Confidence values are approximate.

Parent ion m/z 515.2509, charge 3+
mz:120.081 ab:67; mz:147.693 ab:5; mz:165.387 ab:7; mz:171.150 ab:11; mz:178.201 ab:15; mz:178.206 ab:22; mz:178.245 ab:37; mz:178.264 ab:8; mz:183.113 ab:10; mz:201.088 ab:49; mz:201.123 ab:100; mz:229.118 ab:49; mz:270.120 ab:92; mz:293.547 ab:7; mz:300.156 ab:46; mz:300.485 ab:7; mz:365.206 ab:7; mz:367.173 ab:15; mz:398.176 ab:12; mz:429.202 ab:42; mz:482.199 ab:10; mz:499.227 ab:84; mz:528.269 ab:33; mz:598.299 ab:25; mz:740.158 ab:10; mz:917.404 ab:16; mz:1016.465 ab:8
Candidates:
* DLAEVVGDFVTQHN (confidence 99%)
Chemical formula: C67H102N18O24
Monoisotopic mass: 1542.7314 Da
Precursor mass error: -0.4 ppm
Matched intensity: 82%
Bond coverage: 9 of 13
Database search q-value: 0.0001
Source protein: Monoacylglycerol lipase ABHD12-like isoform X2 (LOC113505513, A0A7E5WV74)
Fragment matches: 120.08 (imm F); 201.09 (internal-AE); 201.12 (a2); 229.12 (b2); 270.12 (y2); 300.16 (b3); 367.17 (internal-TQH); 398.18 (y3); 429.20 (b4); 482.20 (y4-NH3); 499.23 (y4); 528.27 (b5); 598.30 (y5); 917.40 (y8); 1016.47 (y9)

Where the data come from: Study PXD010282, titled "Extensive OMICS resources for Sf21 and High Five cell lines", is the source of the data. The study's record names Spodoptera frugiperda and Trichoplusia ni. Sample conditions: strain: High Five; material: cells; extract: tryptic peptides, high pH reversed-phase prefractionated; method: MaxQuant Andromeda peak list, HCD FTMS. Protein cleavage by trypsin. Peaks come from MaxQuant's processed lists, in which most multiply charged fragments are given as 1+.